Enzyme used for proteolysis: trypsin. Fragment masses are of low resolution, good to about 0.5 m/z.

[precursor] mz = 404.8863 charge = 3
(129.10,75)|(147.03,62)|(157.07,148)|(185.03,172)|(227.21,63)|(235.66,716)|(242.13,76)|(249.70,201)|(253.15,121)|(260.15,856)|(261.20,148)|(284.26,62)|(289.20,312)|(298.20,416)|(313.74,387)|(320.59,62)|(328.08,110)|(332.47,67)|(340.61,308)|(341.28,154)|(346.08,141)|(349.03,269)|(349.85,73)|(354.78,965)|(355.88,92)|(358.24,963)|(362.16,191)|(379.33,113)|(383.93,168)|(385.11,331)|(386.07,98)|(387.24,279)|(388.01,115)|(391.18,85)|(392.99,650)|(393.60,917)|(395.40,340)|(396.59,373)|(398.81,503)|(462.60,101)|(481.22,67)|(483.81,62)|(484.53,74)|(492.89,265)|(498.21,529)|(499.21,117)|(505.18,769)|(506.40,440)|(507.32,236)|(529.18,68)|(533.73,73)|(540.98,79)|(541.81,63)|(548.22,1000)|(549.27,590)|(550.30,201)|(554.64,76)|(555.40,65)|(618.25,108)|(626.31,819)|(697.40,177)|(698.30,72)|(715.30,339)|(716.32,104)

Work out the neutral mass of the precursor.
By the relation M = (m/z − 1.00728) × 3, M is 1211.637 Da.

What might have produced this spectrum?
NNRIPLTDNR, firm, 99%

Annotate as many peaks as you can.
157.07 = y1-H2O, 249.70 = b4++, 253.15 = y4++, 289.20 = y2, 298.20 = b5++, 354.78 = b6++, 358.24 = y6++, 385.11 = b3, 386.07 = b3 isotope, 398.81 = p-H2O+++, 462.60 = b8++, 481.22 = b4-NH3, 483.81 = y8-H2O++, 492.89 = y8++, 498.21 = b4, 499.21 = b4 isotope, 505.18 = y4, 618.25 = y5, 715.30 = y6, 716.32 = y6 isotope

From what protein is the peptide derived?
60S ribosomal protein L7 (CHLRE_12g537800v5, A0A2K3D598), residues 155 to 164.

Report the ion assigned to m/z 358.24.
Assignment for m/z 358.24: y6++, i.e. the last 6 residues (PLTDNR), charge 2+.